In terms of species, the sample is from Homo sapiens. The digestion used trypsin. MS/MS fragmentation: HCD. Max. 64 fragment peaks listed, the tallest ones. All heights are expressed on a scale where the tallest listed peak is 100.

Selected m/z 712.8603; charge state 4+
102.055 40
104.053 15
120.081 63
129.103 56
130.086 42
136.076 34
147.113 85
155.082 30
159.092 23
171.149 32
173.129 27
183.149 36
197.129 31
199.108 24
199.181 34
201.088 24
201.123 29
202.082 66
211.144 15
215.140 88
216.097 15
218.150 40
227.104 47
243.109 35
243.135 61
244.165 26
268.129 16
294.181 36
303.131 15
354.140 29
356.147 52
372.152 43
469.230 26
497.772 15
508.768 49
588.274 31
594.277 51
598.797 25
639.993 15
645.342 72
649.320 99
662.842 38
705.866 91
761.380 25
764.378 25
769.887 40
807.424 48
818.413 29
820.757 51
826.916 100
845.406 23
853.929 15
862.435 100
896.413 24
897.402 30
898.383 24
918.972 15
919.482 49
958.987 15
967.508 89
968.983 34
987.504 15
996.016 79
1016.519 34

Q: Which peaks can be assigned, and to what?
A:
ion	m/z
imm. E	102.055
y1-H2O	129.103
y1-NH3	130.086
imm. Y	136.076
y1	147.113
int(GP)	155.082
int(PL-CO)	183.149
int(LT-H2O)	197.129
int(PE-CO)	199.108
int(EA)	201.088
y2-NH3	201.123
b2	202.082
int(PL)	211.144
int(LT)	215.140
int(NT)	216.097
y2	218.150
int(PE)	227.104
int(NQ)	243.109
int(EL)	243.135
b3	303.131
int(PEE)	356.147
b4-H2O	372.152
int(PEEL)	469.230
y9^2	497.772
y11^2	598.797
y18^3	645.342
y12^2	649.320
y13^2	705.866
y14-NH3^2	761.380
y14^2	769.887
y15-NH3^2	818.413
y15^2	826.916
y16-NH3^2	853.929
y16^2	862.435
b9-H2O	897.402
b9-NH3	898.383
y17^2	918.972
y18-NH3^2	958.987
y18^2	967.508
y19-NH3^2	987.504
y19^2	996.016

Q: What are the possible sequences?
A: SNTSPEELGPLANQLTSDYGRLASEAK
Conf.: 0.99

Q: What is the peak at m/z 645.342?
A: The signal at m/z 645.342 is annotated y18^3: the last 18 residues (PLANQLTSDYGRLASEAK), charge 3+.

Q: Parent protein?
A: Talin-1 (TLN1, Q9Y490), residues 1875 to 1901.